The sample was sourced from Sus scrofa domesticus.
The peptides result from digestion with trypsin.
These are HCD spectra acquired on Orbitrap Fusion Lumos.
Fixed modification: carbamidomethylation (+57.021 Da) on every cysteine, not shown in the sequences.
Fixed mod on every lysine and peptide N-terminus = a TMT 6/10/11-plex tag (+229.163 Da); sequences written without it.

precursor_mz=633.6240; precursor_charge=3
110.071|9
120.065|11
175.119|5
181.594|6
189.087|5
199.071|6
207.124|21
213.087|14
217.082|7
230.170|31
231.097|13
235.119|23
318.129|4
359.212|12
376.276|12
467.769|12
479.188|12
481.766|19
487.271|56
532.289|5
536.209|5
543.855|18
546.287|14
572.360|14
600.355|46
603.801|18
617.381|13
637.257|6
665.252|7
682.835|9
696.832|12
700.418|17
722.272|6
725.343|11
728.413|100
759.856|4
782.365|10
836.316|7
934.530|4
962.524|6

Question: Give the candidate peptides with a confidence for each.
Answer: EQLQPHEN[Deamidated]GEGNSET - 0.98

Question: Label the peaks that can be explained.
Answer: 110.07 -> imm(H), 120.07 -> y1, 189.09 -> int(SE-CO), 199.07 -> int(SE-H2O), 207.12 -> int(PH-CO), 217.08 -> int(SE), 230.17 -> tag ion, 231.10 -> y2-H2O, 235.12 -> int(PH), 318.13 -> y3-H2O, 359.21 -> b1, 479.19 -> int(PHEN[Deamidated]), 481.77 -> b6 2+, 487.27 -> b2, 536.21 -> int(PHEN[Deamidated]G), 546.29 -> b7 2+, 572.36 -> a3, 600.36 -> b3, 603.80 -> b8 2+, 665.25 -> int(PHEN[Deamidated]GE), 696.83 -> b10 2+, 700.42 -> a4, 725.34 -> b11 2+, 728.41 -> b4, 782.37 -> b12 2+, 934.53 -> a6, 962.52 -> b6

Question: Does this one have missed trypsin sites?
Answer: No, none.

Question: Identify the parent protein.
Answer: Integrin alpha-V (ITGAV, A0A0B8S065), residues 1032 to 1046.

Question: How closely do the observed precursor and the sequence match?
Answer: The m/z should be 633.6237 in theory, so the error is +0.5 ppm.